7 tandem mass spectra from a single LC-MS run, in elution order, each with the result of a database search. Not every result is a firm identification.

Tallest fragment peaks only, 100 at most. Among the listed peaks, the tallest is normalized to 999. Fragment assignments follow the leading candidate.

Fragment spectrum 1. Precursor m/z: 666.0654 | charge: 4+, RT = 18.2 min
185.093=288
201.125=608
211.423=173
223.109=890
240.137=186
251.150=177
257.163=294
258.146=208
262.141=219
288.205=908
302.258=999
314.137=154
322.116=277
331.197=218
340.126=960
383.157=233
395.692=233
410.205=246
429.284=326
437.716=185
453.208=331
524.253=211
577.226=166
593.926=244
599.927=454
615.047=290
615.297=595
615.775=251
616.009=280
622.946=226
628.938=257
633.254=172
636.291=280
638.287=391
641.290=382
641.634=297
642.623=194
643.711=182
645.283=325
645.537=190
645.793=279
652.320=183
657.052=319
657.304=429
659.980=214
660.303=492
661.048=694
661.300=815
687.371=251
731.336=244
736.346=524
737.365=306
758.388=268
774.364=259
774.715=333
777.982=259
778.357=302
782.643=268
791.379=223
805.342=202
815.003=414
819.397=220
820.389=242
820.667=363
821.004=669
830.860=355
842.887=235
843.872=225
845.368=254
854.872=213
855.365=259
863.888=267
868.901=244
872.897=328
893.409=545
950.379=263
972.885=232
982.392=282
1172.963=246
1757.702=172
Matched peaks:
778.357 → y13^2+
842.887 → y14^2+
893.409 → y15^2+
641.634 → y16^3+
736.346 → y20^3+
615.047 → y22^4+
340.126 → b3
453.208 → b4
524.253 → b5
638.287 → b7
737.365 → b8
437.716 → b9^2+
257.163 → y2-H2O
258.146 → y2-NH3
322.116 → b3-H2O
661.048 → precursor-H2O^4+
661.300 → precursor-NH3^4+
615.297 → y22^4+ 13C
Peptide call: SDHLAGGVHTETC[Carbamidomethyl]TERPSTFSNQK via the M+2 peak
Conf.: very likely, 90%
Mods: carbamidomethylation on C13
Protein match: protein-tyrosine-phosphatase (PTPN12, F6QA73)
Position in protein: 726-749
Precursor neutral mass: 2660.232 Da (M+2 peak)

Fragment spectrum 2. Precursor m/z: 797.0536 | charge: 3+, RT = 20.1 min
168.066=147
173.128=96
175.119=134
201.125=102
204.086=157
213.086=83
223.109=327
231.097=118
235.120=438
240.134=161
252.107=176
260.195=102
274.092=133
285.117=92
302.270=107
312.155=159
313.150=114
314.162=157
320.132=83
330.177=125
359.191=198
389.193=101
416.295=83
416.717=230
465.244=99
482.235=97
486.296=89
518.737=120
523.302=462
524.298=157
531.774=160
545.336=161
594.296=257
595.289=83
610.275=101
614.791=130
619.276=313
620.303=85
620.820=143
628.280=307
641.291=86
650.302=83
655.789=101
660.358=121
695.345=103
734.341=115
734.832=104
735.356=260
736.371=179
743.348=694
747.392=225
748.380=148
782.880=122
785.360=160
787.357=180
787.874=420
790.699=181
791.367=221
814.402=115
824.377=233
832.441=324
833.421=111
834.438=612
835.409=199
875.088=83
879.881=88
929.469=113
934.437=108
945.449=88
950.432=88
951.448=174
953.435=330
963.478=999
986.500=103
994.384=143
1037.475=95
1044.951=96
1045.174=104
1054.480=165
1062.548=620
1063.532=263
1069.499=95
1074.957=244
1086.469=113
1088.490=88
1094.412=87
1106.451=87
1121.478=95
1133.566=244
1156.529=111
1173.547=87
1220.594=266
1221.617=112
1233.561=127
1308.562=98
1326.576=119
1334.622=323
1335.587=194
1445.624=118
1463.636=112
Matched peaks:
416.295 → y3
545.336 → y4
660.358 → y5
747.392 → y6
834.438 → y7
963.478 → y8
482.235 → y8^2+
1062.548 → y9
531.774 → y9^2+
1133.566 → y10
1220.594 → y11
1334.622 → y12
782.880 → y14^2+
252.107 → b2
594.296 → b5
695.345 → b6
824.377 → b7
953.435 → b8
1054.480 → b9
628.280 → b11^2+
1326.576 → b12
945.449 → y8-H2O
518.737 → b9-H2O^2+
619.276 → b11-H2O^2+
1308.562 → b12-H2O
790.699 → precursor-H2O^3+
Peptide call: HNQTITEETNSAVESSDEIRK via the M+1 peak
Conf.: near certain, 99%
Mods: none
Protein match: DENN domain containing 4C (DENND4C, F7D7K2)
Position in protein: 1675-1695
Precursor neutral mass: 2388.139 Da (M+1 peak)

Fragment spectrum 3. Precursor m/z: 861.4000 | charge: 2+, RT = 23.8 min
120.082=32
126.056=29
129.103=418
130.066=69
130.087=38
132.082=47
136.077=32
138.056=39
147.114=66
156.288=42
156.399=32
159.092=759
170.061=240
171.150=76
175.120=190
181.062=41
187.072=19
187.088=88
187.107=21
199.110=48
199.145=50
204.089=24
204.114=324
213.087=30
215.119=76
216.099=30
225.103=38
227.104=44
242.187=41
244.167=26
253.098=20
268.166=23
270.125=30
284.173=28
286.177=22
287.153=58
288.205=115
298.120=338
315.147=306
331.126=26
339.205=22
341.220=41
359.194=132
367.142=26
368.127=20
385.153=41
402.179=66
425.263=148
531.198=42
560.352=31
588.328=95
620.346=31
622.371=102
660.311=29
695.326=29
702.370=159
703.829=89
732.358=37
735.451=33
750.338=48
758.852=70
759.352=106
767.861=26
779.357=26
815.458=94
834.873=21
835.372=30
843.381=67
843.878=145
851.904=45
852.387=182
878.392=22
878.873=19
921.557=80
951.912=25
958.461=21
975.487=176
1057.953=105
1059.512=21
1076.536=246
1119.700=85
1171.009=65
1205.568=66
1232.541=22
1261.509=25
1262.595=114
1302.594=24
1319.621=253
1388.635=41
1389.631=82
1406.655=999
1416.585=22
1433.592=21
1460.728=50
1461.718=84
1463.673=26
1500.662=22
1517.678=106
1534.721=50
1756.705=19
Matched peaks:
175.120 → y1
288.205 → y2
425.263 → y3
588.328 → y4
702.370 → y5
815.458 → y6
975.487 → y7
1076.536 → y8
1205.568 → y9
1262.595 → y10
1319.621 → y11
660.311 → y11^2+
1406.655 → y12
703.829 → y12^2+
1534.721 → y13
767.861 → y13^2+
315.147 → b2
402.179 → b3
1433.592 → b12
958.461 → y7-NH3
1059.512 → y8-NH3
1302.594 → y11-NH3
1388.635 → y12-H2O
1389.631 → y12-NH3
1517.678 → y13-NH3
758.852 → y13-H2O^2+
759.352 → y13-NH3^2+
298.120 → b2-NH3
385.153 → b3-NH3
287.153 → a2
852.387 → precursor-NH3^2+
187.072 → GE internal
216.099 → QS internal
331.126 → SGGE internal
136.077 → Y immonium
159.092 → W immonium
Peptide call: WQSGGETC[Carbamidomethyl]LNYHIR via the M+1 peak
Conf.: near certain, 99%
Mods: carbamidomethylation on C8
Protein match: Mucin 5AC, oligomeric mucus/gel-forming (A0A9L0SP35)
Position in protein: 521-534
Precursor neutral mass: 1720.785 Da (M+1 peak)

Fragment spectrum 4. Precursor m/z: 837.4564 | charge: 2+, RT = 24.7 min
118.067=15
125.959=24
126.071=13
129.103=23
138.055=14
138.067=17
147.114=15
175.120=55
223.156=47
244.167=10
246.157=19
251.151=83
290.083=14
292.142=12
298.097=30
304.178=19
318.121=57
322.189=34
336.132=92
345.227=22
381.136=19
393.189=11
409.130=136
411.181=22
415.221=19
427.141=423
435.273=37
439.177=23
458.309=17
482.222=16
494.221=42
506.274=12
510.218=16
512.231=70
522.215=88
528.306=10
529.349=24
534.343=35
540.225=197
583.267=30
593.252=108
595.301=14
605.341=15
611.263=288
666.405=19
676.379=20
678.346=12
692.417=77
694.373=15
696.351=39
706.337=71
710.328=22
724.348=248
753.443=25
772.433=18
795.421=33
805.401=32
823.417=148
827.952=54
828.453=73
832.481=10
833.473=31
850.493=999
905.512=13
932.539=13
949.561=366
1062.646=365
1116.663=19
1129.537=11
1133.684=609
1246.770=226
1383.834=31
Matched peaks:
175.120 → y1
246.157 → y2
345.227 → y3
458.309 → y4
529.349 → y5
666.405 → y6
753.443 → y7
850.493 → y8
949.561 → y9
1062.646 → y10
1133.684 → y11
1246.770 → y12
1383.834 → y13
692.417 → y13^2+
772.433 → y14^2+
290.083 → b2
427.141 → b3
540.225 → b4
611.263 → b5
724.348 → b6
823.417 → b7
832.481 → y8-H2O
833.473 → y8-NH3
932.539 → y9-NH3
1116.663 → y11-NH3
409.130 → b3-H2O
522.215 → b4-H2O
593.252 → b5-H2O
706.337 → b6-H2O
805.401 → b7-H2O
512.231 → a4
583.267 → a5
696.351 → a6
795.421 → a7
827.952 → precursor-H2O^2+
223.156 → HL-CO internal
251.151 → HL internal
298.097 → C[Carbamidomethyl]H internal
322.189 → HLA internal
393.189 → PSHA internal
411.181 → C[Carbamidomethyl]HL internal
435.273 → HLAL internal
482.222 → C[Carbamidomethyl]HLA internal
506.274 → PSHAI internal
605.341 → PSHAIV internal
828.453 → precursor-H2O^2+ 13C
Peptide call: EC[Carbamidomethyl]HLALVPSHAIVAR via the M+1 peak
Conf.: near certain, 99%
Mods: carbamidomethylation on C2
Protein match: Transferrin (TF, F6PKE1)
Position in protein: 215-229
Precursor neutral mass: 1672.898 Da (M+1 peak)

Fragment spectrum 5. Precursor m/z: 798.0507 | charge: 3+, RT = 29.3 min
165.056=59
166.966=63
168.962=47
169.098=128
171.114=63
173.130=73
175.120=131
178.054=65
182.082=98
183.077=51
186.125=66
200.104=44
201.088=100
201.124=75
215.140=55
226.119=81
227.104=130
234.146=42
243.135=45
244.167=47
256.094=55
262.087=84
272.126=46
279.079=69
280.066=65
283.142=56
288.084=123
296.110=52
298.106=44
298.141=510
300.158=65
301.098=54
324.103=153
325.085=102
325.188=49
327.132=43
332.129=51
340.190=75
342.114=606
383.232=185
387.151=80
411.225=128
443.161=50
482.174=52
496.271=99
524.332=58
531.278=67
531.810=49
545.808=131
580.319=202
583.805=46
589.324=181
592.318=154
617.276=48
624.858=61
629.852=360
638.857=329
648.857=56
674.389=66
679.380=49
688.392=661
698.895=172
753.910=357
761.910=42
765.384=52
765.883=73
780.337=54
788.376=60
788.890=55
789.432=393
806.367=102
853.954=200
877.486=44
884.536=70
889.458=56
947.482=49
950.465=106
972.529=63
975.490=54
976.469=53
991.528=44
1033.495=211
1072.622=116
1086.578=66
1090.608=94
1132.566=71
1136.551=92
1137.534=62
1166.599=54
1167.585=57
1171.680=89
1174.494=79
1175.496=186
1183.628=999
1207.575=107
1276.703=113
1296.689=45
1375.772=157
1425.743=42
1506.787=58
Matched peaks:
182.082 → y1
342.114 → y2
443.161 → y3
201.124 → b2
877.486 → b8
991.528 → b9
496.271 → b9^2+
1090.608 → b10
545.808 → b10^2+
589.324 → b11^2+
1276.703 → b12
638.857 → b12^2+
1375.772 → b13
688.392 → b13^2+
753.910 → b14^2+
789.432 → b15^2+
853.954 → b16^2+
889.458 → b17^2+
975.490 → b19^2+
324.103 → y2-H2O
482.174 → y4-H2O
580.319 → b11-H2O^2+
629.852 → b12-H2O^2+
679.380 → b13-H2O^2+
173.130 → a2
272.126 → AEA internal
332.129 → MAE internal
387.151 → AEAD internal
Peptide call: LSGK[Carbamidomethyl]PTHVNVSVVMAEADGTC[Carbamidomethyl]Y
Conf.: toss-up, 45%
Next best: LSGKPTH[Carbamidomethyl]VNVSVVMAEADGTC[Carbamidomethyl]Y [long shot, 25%]
Precursor neutral mass: 2391.130 Da

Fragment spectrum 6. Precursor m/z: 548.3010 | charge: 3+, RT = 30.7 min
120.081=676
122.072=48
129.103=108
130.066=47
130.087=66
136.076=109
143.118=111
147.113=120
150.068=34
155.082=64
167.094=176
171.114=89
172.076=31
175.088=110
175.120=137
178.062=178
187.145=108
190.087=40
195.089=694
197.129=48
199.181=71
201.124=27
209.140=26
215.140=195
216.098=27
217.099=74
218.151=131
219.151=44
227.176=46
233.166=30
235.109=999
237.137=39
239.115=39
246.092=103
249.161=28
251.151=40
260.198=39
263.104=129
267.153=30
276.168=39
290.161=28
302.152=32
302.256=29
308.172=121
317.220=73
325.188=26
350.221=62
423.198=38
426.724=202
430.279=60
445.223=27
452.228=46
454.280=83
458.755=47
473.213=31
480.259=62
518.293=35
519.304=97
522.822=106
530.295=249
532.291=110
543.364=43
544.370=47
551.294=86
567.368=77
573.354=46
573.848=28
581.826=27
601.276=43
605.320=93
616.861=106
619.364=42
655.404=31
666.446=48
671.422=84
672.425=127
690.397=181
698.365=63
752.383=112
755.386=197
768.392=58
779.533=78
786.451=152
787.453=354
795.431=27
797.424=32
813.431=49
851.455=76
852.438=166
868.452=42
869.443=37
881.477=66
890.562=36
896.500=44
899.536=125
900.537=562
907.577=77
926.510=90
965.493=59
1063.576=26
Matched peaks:
147.113 → y1
218.151 → y2
317.220 → y3
454.280 → y4
567.368 → y5
907.577 → y8
522.822 → y9^2+
616.861 → y11^2+
690.397 → y12^2+
263.104 → b2
129.103 → y1-H2O
130.087 → y1-NH3
201.124 → y2-NH3
235.109 → a2
308.172 → HVA internal
350.221 → VLH internal
473.213 → FSTH internal
480.259 → THQL internal
120.081 → F immonium
Peptide call: DFFSTHQLVLHVAK via the M+1 peak
Conf.: near certain, 99%
Mods: none
Protein match: Peptidyl arginine deiminase 4 (PADI4, A0A5F5PY95)
Position in protein: 192-205
Precursor neutral mass: 1641.881 Da (M+1 peak)

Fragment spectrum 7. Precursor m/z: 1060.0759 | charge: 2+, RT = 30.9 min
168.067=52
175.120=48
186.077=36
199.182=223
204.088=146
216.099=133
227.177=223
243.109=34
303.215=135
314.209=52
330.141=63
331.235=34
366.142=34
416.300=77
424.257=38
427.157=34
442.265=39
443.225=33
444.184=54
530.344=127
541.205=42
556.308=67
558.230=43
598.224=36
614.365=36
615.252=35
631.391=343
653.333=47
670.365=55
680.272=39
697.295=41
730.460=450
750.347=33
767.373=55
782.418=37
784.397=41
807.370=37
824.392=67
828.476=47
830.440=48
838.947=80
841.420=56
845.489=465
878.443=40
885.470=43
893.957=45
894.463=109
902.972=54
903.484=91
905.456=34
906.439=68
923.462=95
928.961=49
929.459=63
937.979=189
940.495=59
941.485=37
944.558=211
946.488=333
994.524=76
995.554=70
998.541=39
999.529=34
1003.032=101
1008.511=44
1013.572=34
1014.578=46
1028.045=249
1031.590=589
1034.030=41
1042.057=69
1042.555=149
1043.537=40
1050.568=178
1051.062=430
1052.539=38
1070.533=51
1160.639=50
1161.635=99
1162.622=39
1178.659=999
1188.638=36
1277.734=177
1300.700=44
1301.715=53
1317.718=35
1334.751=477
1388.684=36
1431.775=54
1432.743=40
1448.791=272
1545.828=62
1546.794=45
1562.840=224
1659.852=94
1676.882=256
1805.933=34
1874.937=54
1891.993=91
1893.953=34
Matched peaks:
303.215 → y2
416.300 → y3
530.344 → y4
631.391 → y5
730.460 → y6
845.489 → y7
944.558 → y8
1031.590 → y9
1178.659 → y10
1277.734 → y11
1334.751 → y12
1448.791 → y13
1562.840 → y14
1676.882 → y15
838.947 → y15^2+
902.972 → y16^2+
946.488 → y17^2+
1003.032 → y18^2+
227.177 → b2
314.209 → b3
442.265 → b4
556.308 → b5
784.397 → b7
841.420 → b8
940.495 → b9
1388.684 → b13
614.365 → y5-NH3
1013.572 → y9-H2O
1160.639 → y10-H2O
1161.635 → y10-NH3
1317.718 → y12-NH3
1431.775 → y13-NH3
1659.852 → y15-NH3
894.463 → y16-NH3^2+
1874.937 → y17-NH3
937.979 → y17-NH3^2+
994.524 → y18-NH3^2+
424.257 → b4-H2O
653.333 → b6-NH3
767.373 → b7-NH3
824.392 → b8-NH3
923.462 → b9-NH3
1070.533 → b10-NH3
199.182 → a2
1050.568 → precursor-H2O^2+
1051.062 → precursor-NH3^2+
216.099 → SQ internal
243.109 → QN internal
330.141 → SQN internal
443.225 → LSQN internal
444.184 → SQNN internal
1014.578 → y9-H2O 13C
Peptide call: ILSQNNNGVFSVDVTNLRK via the M+1 peak
Conf.: near certain, 99%
Mods: none
Protein match: Polymeric immunoglobulin receptor (PIGR, A0A9L0T780)
Position in protein: 398-416
Precursor neutral mass: 2118.137 Da (M+1 peak)

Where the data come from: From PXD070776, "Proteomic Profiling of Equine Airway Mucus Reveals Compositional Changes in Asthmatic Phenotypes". Species sampled: Equus caballus. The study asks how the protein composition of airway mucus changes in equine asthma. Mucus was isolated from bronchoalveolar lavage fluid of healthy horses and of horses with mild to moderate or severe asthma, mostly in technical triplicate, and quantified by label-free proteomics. The sample: material: airway mucus from bronchoalveolar lavage fluid; extract: Alcian Blue precipitated mucus pellet, FASP tryptic digest. Protein digestion was performed with trypsin. The peptide ions were fragmented by HCD; the mass spectrometer was Q Exactive HF.